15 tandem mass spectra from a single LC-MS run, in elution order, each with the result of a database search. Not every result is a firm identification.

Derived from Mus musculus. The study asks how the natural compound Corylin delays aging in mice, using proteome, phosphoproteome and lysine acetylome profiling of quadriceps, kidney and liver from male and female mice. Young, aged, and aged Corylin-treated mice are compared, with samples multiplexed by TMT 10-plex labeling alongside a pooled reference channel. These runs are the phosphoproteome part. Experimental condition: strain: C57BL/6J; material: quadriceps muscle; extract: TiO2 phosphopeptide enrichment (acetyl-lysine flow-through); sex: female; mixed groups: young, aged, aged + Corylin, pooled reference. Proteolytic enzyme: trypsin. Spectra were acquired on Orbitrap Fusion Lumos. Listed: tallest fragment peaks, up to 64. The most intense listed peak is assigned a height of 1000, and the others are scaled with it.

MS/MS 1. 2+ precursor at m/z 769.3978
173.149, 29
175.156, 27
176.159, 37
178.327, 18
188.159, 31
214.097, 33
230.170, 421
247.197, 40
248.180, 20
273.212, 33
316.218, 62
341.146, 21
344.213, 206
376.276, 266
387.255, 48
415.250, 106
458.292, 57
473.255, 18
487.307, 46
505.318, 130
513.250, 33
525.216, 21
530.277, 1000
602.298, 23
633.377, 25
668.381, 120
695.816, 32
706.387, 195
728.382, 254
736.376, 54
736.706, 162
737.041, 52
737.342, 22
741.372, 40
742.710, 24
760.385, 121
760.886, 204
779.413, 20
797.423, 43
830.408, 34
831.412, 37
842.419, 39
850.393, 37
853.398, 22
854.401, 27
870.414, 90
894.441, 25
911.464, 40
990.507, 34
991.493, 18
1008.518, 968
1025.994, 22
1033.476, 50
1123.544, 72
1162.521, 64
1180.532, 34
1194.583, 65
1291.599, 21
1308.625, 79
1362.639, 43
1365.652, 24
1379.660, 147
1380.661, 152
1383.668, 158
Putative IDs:
1) [TMT6plex]-NAN[Deamidated]PNEYEK[TMT6plex] (confidence 99%)
Calculated monoisotopic mass: 1536.7826 Da; Matched intensity: 66%; Species: Mus musculus; Precursor neutral mass: 1536.781 Da
Labelled peaks:
230.170	tag ion
316.218	a1
341.146	int(PNE)
344.213	b1
376.276	y1
387.255	a2
415.250	b2
487.307	y2-18
505.318	y2
513.250	b3-17
530.277	b3
668.381	y3
741.372	b5
760.886	precursor-17(2+)
779.413	y4-18
797.423	y4
842.419	a6
870.414	b6
894.441	y5-17
911.464	y5
990.507	y6-18
991.493	y6-17
1008.518	y6
1033.476	b7
1123.544	y7
1162.521	b8
1194.583	y8

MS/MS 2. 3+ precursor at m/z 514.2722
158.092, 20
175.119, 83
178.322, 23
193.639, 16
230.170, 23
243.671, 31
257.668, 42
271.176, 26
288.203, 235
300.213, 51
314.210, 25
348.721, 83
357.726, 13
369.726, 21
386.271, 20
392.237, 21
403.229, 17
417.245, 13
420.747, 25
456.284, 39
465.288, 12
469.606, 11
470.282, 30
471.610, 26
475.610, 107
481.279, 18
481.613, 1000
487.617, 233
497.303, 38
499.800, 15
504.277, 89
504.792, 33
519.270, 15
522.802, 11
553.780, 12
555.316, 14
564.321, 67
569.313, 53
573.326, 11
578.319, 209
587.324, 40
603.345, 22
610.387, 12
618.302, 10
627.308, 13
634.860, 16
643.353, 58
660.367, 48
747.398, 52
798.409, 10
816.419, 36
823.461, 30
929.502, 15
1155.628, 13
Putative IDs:
1) [TMT6plex]-RQLS[Phospho]SGVSEIR (confidence 98%)
Calculated monoisotopic mass: 1539.7973 Da; Matched intensity: 71%; Species: Mus musculus; Precursor neutral mass: 1539.795 Da
Labelled peaks:
158.092	y1-17
175.119	y1
193.639	b1(2+)
230.170	tag ion
257.668	b2(2+)
271.176	y2-17
288.203	y2
314.210	b3(2+)
348.721	b4-98(2+)
386.271	b1
392.237	b5-98(2+)
417.245	y3
420.747	b6-98(2+)
470.282	b7-98(2+)
481.613	precursor-98(3+)
497.303	b2-17
504.277	y4
519.270	b7(2+)
553.780	b8-18(2+)
578.319	b9-98(2+)
603.345	y5
610.387	b3-17
618.302	b9-18(2+)
627.308	b9(2+)
634.860	b10-98(2+)
660.367	y6
747.398	y7
816.419	y8-98
929.502	y9-98
1155.628	b9-98

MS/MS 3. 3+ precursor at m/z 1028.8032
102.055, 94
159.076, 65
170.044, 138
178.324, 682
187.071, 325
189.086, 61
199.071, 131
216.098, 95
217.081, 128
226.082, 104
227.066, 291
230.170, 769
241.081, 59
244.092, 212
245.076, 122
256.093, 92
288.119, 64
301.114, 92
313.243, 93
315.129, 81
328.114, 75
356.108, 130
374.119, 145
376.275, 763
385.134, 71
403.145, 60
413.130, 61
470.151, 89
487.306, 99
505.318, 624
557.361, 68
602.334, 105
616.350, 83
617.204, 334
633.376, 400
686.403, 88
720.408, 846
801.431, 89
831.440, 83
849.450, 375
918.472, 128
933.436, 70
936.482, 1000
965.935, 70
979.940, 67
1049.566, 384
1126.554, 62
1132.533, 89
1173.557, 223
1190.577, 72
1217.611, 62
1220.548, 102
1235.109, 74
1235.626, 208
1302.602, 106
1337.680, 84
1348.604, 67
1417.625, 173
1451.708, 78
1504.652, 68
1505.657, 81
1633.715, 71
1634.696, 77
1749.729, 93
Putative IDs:
1) [TMT6plex]-SGENEAQK[Succinyl]EDSEDTGELSESQEK[TMT6plex] (confidence 90%)
Calculated monoisotopic mass: 3083.3944 Da; Matched intensity: 72%; Species: Mus musculus; Precursor neutral mass: 3083.388 Da
Labelled peaks:
102.055	Imm-E
159.076	int(TG)
187.071	int(GE)
189.086	int(SE-28)
199.071	int(SE-18)
216.098	int(SQ)
217.081	int(SE)
226.082	int(EN-18)
227.066	int(ED-18)
230.170	tag ion
244.092	int(EN)
245.076	int(ED)
288.119	int(TGE)
301.114	int(GEN)
315.129	int(NEA)
376.275	y1
403.145	int(EDTG)
487.306	y2-18
505.318	y2
616.350	y3-17
633.376	y3
720.408	y4
831.440	y5-18
849.450	y5
918.472	y6-18
936.482	y6
1049.566	y7
1173.557	b8
1217.611	y9-18
1235.626	y9
1302.602	b9
1417.625	b10
1451.708	y11
1504.652	b11
1505.657	b11+i

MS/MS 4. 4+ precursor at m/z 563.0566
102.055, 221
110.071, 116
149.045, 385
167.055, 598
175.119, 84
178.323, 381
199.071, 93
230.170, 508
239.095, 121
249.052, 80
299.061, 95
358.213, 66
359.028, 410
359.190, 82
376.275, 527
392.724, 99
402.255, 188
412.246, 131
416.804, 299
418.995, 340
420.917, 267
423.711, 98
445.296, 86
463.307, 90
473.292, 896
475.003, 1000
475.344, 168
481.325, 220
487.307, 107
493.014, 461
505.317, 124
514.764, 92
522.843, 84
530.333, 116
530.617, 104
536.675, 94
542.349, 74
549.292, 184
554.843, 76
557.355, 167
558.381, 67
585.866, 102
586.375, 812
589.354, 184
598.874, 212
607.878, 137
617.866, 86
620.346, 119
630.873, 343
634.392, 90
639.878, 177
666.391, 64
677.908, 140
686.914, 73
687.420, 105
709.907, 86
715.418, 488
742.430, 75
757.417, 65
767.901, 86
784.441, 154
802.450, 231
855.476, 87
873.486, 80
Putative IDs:
1) [TMT6plex]-TAALQ[Deamidated]SATS[Phospho]M[Oxidation]EK[TMT6plex]VK[TMT6plex] (confidence 90%)
Calculated monoisotopic mass: 2248.1994 Da; Matched intensity: 43%; Species: Mus musculus; Precursor neutral mass: 2248.197 Da
Labelled peaks:
102.055	Imm-E
230.170	tag ion
376.275	y1
402.255	b2
416.804	y3(2+)
445.296	a3
473.292	b3
475.344	y2
481.325	y4(2+)
522.843	y5-64(2+)
554.843	y5(2+)
558.381	a4
586.375	b4
589.354	y6-98(2+)
639.878	y7-98(2+)
687.420	a5
715.418	b5
767.901	y9(2+)
784.441	b6-18
802.450	b6
855.476	b7-18
873.486	b7

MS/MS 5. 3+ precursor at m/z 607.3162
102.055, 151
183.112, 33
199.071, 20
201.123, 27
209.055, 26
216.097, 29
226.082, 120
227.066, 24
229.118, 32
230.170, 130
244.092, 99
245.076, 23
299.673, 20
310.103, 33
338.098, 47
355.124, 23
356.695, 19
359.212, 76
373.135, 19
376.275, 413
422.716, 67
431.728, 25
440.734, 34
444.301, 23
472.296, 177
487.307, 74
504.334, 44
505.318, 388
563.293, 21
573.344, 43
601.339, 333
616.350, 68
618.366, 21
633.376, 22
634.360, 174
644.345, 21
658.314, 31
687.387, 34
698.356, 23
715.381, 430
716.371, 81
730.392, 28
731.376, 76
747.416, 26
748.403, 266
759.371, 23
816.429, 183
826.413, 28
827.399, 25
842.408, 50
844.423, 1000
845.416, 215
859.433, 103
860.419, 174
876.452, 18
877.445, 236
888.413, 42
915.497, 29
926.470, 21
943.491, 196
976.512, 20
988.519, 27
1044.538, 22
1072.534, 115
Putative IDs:
1) [TMT6plex]-ELENEVENEQ[Deamidated]K[TMT6plex] (confidence 99%)
Calculated monoisotopic mass: 1818.9253 Da; Matched intensity: 83%; Precursor neutral mass: 1818.927 Da
Labelled peaks:
102.055	Imm-E
201.123	int(EV-28)
216.097	int(EN-28)
226.082	int(EN-18)
229.118	int(EV)
230.170	tag ion
244.092	int(EN)
355.124	int(ENE-18)
359.212	b1
373.135	int(ENE)
376.275	y1
444.301	a2
472.296	b2
487.307	y2-18
505.318	y2
573.344	a3
601.339	b3
616.350	y3-18
634.360	y3
687.387	a4
698.356	b4-17
715.381	b4
730.392	y4-18
748.403	y4
816.429	a5
826.413	b5-18
827.399	b5-17
844.423	b5
859.433	y5-18
860.419	y5-17
877.445	y5
915.497	a6
926.470	b6-17
943.491	b6
976.512	y6
1044.538	a7
1072.534	b7

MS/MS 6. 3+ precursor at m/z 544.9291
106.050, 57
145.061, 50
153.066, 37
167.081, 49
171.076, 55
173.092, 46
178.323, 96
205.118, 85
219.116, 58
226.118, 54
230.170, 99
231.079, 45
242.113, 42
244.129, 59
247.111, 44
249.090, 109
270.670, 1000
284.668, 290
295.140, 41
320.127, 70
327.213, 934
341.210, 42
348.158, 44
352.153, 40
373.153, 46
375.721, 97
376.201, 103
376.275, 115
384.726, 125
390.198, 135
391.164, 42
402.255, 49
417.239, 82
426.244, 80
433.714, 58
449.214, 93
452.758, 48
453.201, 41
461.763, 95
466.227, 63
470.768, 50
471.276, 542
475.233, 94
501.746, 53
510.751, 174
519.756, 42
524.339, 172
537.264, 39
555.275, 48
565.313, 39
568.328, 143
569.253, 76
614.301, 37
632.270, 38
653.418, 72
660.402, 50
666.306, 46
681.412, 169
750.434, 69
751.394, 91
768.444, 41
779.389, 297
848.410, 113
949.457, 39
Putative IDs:
1) [TMT6plex]-TAS[Phospho]PLSTAAATM[Oxidation]VS (confidence 99%)
Calculated monoisotopic mass: 1631.7680 Da; Matched intensity: 30%; Species: Mus musculus; Precursor neutral mass: 1631.765 Da
Labelled peaks:
106.050	y1
205.118	y2
226.118	int(TAA-18)
230.170	tag ion
244.129	int(TAA)
320.127	int(ATM[Oxidation])
348.158	int(TM[Oxidation]V)
352.153	y3
391.164	int(AATM[Oxidation])
402.255	b2
453.201	y4
471.276	b3-98
568.328	b4-98
569.253	b3
666.306	b4
681.412	b5-98
751.394	a5
768.444	b6-98
779.389	b5
848.410	b6-18
949.457	b7-18

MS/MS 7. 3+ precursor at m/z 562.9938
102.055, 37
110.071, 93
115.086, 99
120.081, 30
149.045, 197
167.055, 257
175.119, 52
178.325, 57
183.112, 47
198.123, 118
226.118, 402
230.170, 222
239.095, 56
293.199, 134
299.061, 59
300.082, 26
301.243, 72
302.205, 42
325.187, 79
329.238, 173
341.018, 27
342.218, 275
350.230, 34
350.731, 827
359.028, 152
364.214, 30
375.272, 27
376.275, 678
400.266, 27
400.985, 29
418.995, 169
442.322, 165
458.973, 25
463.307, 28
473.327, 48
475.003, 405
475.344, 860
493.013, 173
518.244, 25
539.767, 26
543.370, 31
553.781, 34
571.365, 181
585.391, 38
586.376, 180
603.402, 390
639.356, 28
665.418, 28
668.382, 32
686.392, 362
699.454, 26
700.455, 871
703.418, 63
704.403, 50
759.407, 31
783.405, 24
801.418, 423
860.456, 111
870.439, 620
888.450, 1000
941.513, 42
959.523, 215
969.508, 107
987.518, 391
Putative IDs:
1) [TMT6plex]-VLEDN[Deamidated]SVPQVK[TMT6plex] (confidence 99%)
Calculated monoisotopic mass: 1685.9605 Da; Matched intensity: 77%; Species: Mus musculus; Precursor neutral mass: 1685.960 Da
Labelled peaks:
102.055	Imm-E
198.123	int(PQ-28)
226.118	int(PQ)
230.170	tag ion
301.243	a1
302.205	y3(2+)
325.187	int(VPQ)
329.238	b1
342.218	y4-17(2+)
350.731	y4(2+)
376.275	y1
400.266	y5(2+)
442.322	b2
475.344	y2
543.370	a3
571.365	b3
585.391	y3-18
586.376	y3-17
603.402	y3
668.382	b4-18
686.392	b4
700.455	y4
783.405	b5-18
801.418	b5
860.456	a6
870.439	b6-18
888.450	b6
959.523	a7
969.508	b7-18
987.518	b7

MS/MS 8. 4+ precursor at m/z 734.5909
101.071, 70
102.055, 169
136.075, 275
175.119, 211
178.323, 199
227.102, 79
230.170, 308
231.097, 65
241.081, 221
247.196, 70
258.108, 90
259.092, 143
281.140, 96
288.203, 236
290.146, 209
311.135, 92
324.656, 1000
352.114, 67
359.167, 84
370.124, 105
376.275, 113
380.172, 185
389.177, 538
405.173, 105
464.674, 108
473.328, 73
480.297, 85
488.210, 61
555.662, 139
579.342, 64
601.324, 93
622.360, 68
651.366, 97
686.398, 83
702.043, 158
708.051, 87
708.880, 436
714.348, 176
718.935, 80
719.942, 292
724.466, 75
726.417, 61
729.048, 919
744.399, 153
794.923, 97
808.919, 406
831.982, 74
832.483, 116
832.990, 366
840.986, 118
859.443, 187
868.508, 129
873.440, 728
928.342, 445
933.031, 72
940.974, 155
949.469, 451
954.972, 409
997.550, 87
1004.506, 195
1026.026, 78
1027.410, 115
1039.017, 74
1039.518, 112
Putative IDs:
1) [TMT6plex]-TLTVSGLREDDAEEYVC[Methylthio]ESRDDR as its M+2 isotope (confidence 99%)
Calculated monoisotopic mass: 2932.3382 Da; Matched intensity: 49%; Species: Mus musculus; Precursor neutral mass: 2934.334 Da (M+2 peak)
Labelled peaks:
102.055	Imm-E
136.075	Imm-Y
175.119	y1
230.170	tag ion
231.097	int(EE-28)
241.081	int(EE-18)
259.092	int(EE)
281.140	y4(2+)
290.146	y2
324.656	y5(2+)
359.167	int(SRD)
380.172	y6-18(2+)
389.177	y6(2+)
405.173	y3
488.210	int(ESRD)
651.366	b10(2+)
708.880	b11(2+)
744.399	b12(2+)
808.919	b13(2+)
873.440	b14(2+)
954.972	b15(2+)
1004.506	b16(2+)

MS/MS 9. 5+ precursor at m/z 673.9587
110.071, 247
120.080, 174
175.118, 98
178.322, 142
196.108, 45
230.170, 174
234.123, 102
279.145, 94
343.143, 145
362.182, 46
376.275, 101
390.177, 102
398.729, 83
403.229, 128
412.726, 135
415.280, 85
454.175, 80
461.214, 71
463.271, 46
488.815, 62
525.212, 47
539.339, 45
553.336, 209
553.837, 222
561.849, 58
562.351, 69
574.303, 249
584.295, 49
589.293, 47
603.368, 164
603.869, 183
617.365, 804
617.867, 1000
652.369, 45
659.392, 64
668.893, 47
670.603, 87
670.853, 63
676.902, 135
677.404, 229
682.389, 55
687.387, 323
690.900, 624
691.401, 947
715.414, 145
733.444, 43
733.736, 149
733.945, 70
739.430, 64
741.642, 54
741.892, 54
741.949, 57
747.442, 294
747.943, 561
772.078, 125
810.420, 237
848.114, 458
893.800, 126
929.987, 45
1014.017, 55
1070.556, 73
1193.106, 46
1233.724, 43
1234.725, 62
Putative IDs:
1) [TMT6plex]-DTQLHLDDALRGQDD[Dehydrated]LK[TMT6plex]EQLAM[Oxidation]VER (confidence 15%)
2) [TMT6plex]-DTQLHLDDALRGQD[Dehydrated]DLK[TMT6plex]EQLAM[Oxidation]VER (confidence 15%)
3) [TMT6plex]-DTQLHLDDALRGQDDLK[TMT6plex]E[Dehydrated]QLAM[Oxidation]VER (confidence 10%)
The doubt is over which residue is modified.
Precursor neutral mass: 3364.757 Da
Labelled peaks (best match):
110.071	Imm-H
175.118	y1
230.170	tag ion
403.229	y3
412.726	b5(2+)
574.303	b3
584.295	b8(2+)
659.392	a4
687.387	b4
733.736	y17(3+)
772.078	y18(3+)
810.420	y19(3+)
848.114	y20(3+)
893.800	y21(3+)
929.987	y14(2+)

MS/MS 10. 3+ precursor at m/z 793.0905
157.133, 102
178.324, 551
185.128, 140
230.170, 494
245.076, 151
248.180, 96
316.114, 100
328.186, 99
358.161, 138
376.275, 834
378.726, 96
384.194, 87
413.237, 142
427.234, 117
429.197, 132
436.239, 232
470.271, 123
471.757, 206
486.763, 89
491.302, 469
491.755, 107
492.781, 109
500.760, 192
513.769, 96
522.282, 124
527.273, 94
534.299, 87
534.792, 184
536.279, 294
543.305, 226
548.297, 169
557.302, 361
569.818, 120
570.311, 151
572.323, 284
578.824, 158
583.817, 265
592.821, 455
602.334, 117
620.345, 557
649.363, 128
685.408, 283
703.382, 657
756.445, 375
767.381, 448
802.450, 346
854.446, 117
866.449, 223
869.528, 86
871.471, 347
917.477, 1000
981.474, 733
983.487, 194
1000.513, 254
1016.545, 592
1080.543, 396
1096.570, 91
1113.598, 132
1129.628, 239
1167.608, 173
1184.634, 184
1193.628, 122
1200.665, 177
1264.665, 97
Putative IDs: not identified
Precursor neutral mass: 2376.250 Da

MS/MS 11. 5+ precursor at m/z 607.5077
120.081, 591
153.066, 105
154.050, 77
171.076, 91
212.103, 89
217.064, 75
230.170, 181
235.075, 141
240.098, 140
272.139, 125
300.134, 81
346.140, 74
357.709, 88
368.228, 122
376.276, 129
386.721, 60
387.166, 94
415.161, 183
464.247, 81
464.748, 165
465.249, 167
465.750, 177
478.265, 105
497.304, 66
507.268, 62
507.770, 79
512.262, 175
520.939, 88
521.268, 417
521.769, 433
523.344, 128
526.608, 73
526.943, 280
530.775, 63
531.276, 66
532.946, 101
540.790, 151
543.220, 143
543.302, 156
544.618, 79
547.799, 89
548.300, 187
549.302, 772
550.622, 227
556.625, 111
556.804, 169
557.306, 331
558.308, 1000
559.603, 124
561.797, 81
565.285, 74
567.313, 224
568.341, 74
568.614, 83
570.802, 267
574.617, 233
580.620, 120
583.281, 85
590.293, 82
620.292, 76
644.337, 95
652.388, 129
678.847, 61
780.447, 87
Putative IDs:
1) [TMT6plex]-RAGAEGS[Dehydrated]SNVFSM[Oxidation]FDQTQIQEFK[TMT6plex] (confidence 20%)
2) [TMT6plex]-RAGAEGSS[Dehydrated]NVFSM[Oxidation]FDQTQIQEFK[TMT6plex] (confidence 20%)
The doubt is over which residue is modified.
Precursor neutral mass: 3032.502 Da
Labelled peaks (best match):
120.081	Imm-F
230.170	tag ion
357.709	b5(2+)
376.276	y1
464.247	b8(2+)
497.304	b3-17
512.262	b9-18(2+)
521.268	b9(2+)
521.769	b9(2+)+i
523.344	y2
561.797	b10-18(2+)
568.341	b4-17
570.802	b10(2+)
644.337	b11(2+)
652.388	y3
678.847	b12-18(2+)
780.447	y4

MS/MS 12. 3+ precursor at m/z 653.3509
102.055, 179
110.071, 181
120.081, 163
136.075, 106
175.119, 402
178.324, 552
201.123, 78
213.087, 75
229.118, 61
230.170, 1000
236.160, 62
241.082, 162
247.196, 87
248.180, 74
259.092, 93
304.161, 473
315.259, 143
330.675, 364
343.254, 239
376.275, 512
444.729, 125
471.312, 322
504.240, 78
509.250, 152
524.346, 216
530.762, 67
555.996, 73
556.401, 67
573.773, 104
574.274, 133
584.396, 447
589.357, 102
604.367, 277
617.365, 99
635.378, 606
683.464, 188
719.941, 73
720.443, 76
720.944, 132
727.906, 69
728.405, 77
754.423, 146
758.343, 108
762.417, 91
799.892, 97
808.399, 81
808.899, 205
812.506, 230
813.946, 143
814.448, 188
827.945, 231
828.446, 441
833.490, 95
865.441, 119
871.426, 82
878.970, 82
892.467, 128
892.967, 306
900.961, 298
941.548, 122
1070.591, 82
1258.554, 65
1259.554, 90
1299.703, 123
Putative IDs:
1) [TMT6plex]-IQLVEEELDRAQ[Deamidated]ER (confidence 90%)
Calculated monoisotopic mass: 1957.0319 Da; Matched intensity: 54%; Precursor neutral mass: 1957.031 Da
Labelled peaks:
102.055	Imm-E
175.119	y1
230.170	tag ion
304.161	y2
315.259	a1
330.675	y5(2+)
343.254	b1
444.729	y7(2+)
471.312	b2
504.240	y4
509.250	y8(2+)
556.401	a3
573.773	y9(2+)
574.274	y9(2+)+i
584.396	b3
683.464	b4
727.906	b10(2+)
728.405	b10(2+)+i
754.423	b11-18(2+)
758.343	y6-17
799.892	y13-17(2+)
808.399	y13(2+)
812.506	b5
827.945	b12(2+)
828.446	b12(2+)+i
871.426	y7-17
892.467	b13(2+)
941.548	b6
1070.591	b7
1258.554	y10-17
1259.554	y10-17+i

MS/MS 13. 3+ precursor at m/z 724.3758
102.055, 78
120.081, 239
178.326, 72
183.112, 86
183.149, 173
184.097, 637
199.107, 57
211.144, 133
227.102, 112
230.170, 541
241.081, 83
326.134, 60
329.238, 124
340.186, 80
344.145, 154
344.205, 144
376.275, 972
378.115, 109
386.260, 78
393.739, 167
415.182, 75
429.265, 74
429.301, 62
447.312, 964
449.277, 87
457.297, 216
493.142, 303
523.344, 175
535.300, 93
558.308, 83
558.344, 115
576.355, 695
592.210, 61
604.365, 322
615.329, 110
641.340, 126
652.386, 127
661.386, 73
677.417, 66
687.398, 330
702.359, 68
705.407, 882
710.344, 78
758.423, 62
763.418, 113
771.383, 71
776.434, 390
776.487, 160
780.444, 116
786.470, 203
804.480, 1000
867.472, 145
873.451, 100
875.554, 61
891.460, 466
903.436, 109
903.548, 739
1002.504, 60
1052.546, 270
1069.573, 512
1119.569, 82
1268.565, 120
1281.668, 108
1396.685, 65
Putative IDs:
1) [TMT6plex]-VGAFTVVC[Methylthio]K[Succinyl]DAEEAK[TMT6plex] (confidence 85%)
Calculated monoisotopic mass: 2170.1056 Da; Matched intensity: 71%; Species: Mus musculus; Precursor neutral mass: 2170.106 Da
Labelled peaks:
102.055	Imm-E
120.081	Imm-F
230.170	tag ion
329.238	b1
344.145	int(K[Succinyl]D)
376.275	y1
378.115	int(C[Methylthio]K[Succinyl])
386.260	b2
415.182	int(K[Succinyl]DA)
429.301	a3
447.312	y2
457.297	b3
493.142	int(C[Methylthio]K[Succinyl]D)
558.344	y3-18
576.355	y3
592.210	int(VC[Methylthio]K[Succinyl]D)
604.365	b4
677.417	a5
687.398	b5-18
705.407	b5
758.423	y5-18
776.434	y5
776.487	a6
786.470	b6-18
804.480	b6
873.451	y6-18
875.554	a7
891.460	y6
903.548	b7
1052.546	b8
1119.569	y7
1268.565	y8

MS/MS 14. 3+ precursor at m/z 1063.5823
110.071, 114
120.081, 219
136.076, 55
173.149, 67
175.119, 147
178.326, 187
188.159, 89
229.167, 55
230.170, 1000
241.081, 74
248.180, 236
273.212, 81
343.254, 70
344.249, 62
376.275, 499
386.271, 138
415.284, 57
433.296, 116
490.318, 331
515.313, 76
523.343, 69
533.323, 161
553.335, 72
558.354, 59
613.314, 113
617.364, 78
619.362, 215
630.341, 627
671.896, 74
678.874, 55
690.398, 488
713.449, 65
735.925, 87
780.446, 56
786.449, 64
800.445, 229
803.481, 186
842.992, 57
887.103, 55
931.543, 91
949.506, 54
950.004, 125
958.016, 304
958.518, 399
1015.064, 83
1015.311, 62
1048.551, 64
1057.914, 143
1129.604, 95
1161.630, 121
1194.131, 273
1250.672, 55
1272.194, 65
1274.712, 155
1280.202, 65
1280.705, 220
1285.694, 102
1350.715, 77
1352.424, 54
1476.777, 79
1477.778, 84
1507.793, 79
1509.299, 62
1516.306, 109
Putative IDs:
1) [TMT6plex]-REN[Deamidated]K[TMT6plex]NLQQEISDLTEQIAEGGK[TMT6plex] (confidence 98%)
Calculated monoisotopic mass: 3187.7293 Da; Matched intensity: 64%; Precursor neutral mass: 3187.725 Da
Labelled peaks:
230.170	tag ion
376.275	y1
386.271	b1
415.284	y2-18
433.296	y2
490.318	y3
515.313	b2
613.314	b3-17
619.362	y4
630.341	b3
671.896	b7(2+)
690.398	y5
713.449	int(K[TMT6plex]NLQ)
735.925	b8(2+)
786.449	y6-17
800.445	b9(2+)
803.481	y6
931.543	y7
949.506	b12-17(2+)
958.016	b12(2+)
958.518	b12(2+)+i
1057.914	precursor-17(3+)
1129.604	b15(2+)
1161.630	y9
1274.712	y10
1280.202	y19(2+)
1285.694	b18(2+)
1476.777	y12
1477.778	y12+i

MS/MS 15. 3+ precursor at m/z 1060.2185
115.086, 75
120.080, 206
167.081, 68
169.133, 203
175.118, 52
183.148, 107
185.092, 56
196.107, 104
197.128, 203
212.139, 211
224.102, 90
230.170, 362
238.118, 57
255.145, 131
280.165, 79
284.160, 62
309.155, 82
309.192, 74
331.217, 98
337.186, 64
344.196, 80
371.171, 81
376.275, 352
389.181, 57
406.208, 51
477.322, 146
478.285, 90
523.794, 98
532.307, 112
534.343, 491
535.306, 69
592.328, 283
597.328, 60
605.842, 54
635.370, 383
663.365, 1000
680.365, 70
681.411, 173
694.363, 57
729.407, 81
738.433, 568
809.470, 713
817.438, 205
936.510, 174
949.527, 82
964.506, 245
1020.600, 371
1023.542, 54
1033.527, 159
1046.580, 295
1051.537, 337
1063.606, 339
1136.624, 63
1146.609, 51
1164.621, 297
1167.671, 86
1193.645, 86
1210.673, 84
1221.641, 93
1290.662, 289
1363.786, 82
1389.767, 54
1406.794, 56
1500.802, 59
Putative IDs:
1) [TMT6plex]-TFGGAPGFSLGS[Phospho]PLSSPVFPRAGFGTK[TMT6plex] as its M+1 isotope (confidence 90%)
2) [TMT6plex]-TFGGAPGFSLGSPLSS[Phospho]PVFPRAGFGTK[TMT6plex] as its M+1 isotope (confidence 5%)
The doubt is over which residue is modified.
Calculated monoisotopic mass: 3176.6466 Da; Matched intensity: 71%; Species: Mus musculus; Precursor neutral mass: 3177.634 Da (M+1 peak)
Labelled peaks (best match):
120.080	Imm-F
167.081	int(SP-18)
169.133	int(PV-28)
185.092	int(SP)
197.128	int(PV)
230.170	tag ion
284.160	int(SPV)
331.217	b1
344.196	int(PVF)
376.275	y1
389.181	int(PGFS)
477.322	y2
478.285	b2
534.343	y3
535.306	b3
592.328	b4
635.370	a5
663.365	b5
681.411	y4
738.433	y5
809.470	y6
817.438	b7
936.510	a8
964.506	b8
1023.542	a9
1033.527	b9-18
1051.537	b9
1136.624	a10
1146.609	b10-18
1164.621	b10
1193.645	a11
1221.641	b11
1290.662	b12-98
1500.802	b14-98